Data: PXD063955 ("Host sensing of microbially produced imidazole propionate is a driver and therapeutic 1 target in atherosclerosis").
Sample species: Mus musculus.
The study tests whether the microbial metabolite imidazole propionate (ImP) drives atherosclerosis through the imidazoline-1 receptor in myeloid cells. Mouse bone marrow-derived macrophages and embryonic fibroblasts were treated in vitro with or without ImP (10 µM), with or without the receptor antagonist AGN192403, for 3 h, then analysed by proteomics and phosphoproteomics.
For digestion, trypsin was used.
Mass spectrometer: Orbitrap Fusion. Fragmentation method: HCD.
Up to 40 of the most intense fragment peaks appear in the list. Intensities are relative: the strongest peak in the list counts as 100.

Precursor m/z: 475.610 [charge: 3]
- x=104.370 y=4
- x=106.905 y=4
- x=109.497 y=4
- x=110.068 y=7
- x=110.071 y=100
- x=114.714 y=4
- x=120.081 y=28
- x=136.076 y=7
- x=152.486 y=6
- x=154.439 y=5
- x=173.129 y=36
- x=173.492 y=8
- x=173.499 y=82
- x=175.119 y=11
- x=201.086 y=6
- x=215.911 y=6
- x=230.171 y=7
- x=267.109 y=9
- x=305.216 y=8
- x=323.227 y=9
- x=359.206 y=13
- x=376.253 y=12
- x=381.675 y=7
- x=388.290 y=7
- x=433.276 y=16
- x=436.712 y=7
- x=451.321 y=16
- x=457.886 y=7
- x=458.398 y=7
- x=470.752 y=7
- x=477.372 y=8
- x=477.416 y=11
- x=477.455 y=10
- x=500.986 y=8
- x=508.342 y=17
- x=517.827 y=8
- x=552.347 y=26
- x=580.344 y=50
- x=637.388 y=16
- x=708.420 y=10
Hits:
1) (+304.21)-AGFHAEGK(+304.21) 99%
Calculated mass: 1423.8069 Da
Share of listed intensity explained: 52%
Cleavages seen: 7 of 7
Neutral mass: 1423.808 Da
Stretches of unproven order: none
Peak assignments:
110.071  immonium H
580.344  b3
120.081  immonium F
552.347  a3
508.342  y2
637.388  y3
433.276  b2
451.321  y1
359.206  b4 2+
376.253  b1
708.420  y4
305.216  tag ion
201.086  internal AE